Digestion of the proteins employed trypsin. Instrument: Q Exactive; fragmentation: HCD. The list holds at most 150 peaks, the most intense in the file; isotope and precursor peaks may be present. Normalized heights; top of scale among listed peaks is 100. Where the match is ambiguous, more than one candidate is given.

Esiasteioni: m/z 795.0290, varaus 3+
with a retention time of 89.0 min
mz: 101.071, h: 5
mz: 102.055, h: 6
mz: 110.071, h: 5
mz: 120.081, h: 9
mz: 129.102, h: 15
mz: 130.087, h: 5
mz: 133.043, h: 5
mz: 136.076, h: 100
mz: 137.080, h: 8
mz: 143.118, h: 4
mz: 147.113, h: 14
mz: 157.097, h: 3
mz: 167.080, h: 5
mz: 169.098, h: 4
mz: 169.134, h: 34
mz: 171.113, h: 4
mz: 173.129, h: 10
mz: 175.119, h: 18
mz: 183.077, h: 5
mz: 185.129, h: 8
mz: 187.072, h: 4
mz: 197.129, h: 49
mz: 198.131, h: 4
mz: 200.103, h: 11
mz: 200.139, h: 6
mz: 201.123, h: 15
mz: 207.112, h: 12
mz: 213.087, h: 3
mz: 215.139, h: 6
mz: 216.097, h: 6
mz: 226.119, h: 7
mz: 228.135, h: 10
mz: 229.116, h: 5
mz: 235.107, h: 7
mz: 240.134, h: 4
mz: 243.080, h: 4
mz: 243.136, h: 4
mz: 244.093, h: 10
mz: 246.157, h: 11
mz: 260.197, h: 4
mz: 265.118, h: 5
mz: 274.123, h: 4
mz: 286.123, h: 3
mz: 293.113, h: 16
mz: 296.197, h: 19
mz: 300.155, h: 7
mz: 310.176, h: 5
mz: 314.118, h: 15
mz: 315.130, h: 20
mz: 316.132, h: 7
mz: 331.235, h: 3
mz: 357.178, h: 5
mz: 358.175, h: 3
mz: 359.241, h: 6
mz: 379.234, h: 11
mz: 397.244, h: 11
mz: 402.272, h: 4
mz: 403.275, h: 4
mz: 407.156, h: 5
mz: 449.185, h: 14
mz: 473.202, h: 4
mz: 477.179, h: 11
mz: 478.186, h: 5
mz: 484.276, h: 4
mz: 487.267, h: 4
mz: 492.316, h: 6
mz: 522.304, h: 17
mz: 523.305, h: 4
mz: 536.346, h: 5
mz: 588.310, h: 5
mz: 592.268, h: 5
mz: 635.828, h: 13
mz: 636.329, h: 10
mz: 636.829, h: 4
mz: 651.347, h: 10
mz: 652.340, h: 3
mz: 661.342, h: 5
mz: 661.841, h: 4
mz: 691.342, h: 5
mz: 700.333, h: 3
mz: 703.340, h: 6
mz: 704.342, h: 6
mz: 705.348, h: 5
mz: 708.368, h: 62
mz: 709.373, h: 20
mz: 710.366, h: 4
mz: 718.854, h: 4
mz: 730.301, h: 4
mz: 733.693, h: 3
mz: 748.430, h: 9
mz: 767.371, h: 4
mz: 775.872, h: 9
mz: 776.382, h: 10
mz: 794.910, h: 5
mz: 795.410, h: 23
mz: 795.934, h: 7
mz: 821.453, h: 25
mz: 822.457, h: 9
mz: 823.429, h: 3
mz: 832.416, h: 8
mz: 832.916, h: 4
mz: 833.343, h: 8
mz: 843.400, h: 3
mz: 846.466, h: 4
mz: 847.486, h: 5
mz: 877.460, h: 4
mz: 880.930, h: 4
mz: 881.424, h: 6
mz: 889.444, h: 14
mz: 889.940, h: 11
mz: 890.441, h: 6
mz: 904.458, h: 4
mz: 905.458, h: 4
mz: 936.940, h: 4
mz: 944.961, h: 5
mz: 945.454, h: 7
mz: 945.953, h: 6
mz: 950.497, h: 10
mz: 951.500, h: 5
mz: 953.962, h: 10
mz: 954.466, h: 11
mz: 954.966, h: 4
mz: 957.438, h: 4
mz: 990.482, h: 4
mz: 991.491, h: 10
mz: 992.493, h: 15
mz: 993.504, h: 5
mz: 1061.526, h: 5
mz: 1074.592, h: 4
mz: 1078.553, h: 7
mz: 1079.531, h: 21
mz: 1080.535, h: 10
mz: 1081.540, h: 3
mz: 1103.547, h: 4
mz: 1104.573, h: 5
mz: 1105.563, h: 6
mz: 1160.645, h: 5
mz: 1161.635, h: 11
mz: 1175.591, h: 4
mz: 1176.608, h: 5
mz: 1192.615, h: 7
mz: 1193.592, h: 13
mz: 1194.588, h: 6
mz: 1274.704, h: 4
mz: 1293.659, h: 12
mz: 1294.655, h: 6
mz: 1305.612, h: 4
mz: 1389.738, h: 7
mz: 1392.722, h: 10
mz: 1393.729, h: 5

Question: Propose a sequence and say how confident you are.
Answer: (pyro)-QMAYENLNDKDQELGEYLAR, 0.90

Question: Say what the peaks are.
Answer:
* 136.076 = imm(Y)
* 708.368 = y6
* 821.453 = y7
* 709.373 = y6 iso1
* 175.119 = y1
* 522.304 = y4
* 314.118 = b3
* 449.185 = a4
* 889.444 = y15²⁺
* 1193.592 = y10
* 954.466 = y16²⁺ iso1
* 477.179 = b4
* 889.940 = y15²⁺ iso1
* 246.157 = y2
* 950.497 = y8
* 953.962 = y16²⁺
* 651.347 = y5
* 775.872 = y13²⁺
* 822.457 = y7 iso1
* 137.080 = imm(Y) iso1
* 832.416 = y14²⁺
* 1078.553 = y9
* 945.454 = y16-NH3²⁺
* 300.155 = internal-ELG
* 359.241 = y3
* 102.055 = imm(E)
* 945.953 = y16-NH3²⁺ iso1
* 881.424 = y15-NH3²⁺ iso1
* 890.441 = y15²⁺ iso2
* 1194.588 = y10 iso1
* 407.156 = internal-YEN
* 1061.526 = y9-NH3
* 101.071 = imm(Q)
* 661.342 = y11²⁺
* 691.342 = y6-NH3
* 944.961 = y16-H2O²⁺
* 951.500 = y8 iso1
* 357.178 = internal-ENL
* 478.186 = b4 iso1
* 718.854 = y12²⁺
* 243.080 = b2
* 880.930 = y15-NH3²⁺
* 661.841 = y11²⁺ iso1
* 832.916 = y14²⁺ iso1
* 473.202 = internal-NDKD
* 954.966 = y16²⁺ iso2
* 523.305 = y4 iso1
* 767.371 = y13-NH3²⁺
* 358.175 = internal-NDK
* 286.123 = a3
* 652.340 = y11-H2O²⁺

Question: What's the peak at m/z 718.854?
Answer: m/z 718.854, ion y12²⁺, the last 12 residues (DKDQELGEYLAR), charge 2+.

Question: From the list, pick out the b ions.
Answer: b2, b3 and b4.

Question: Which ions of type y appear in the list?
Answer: y1, y2, y3, y4, y5, y6, y7, y8, y9, y10, y11, y12, y13, y14, y15 and y16.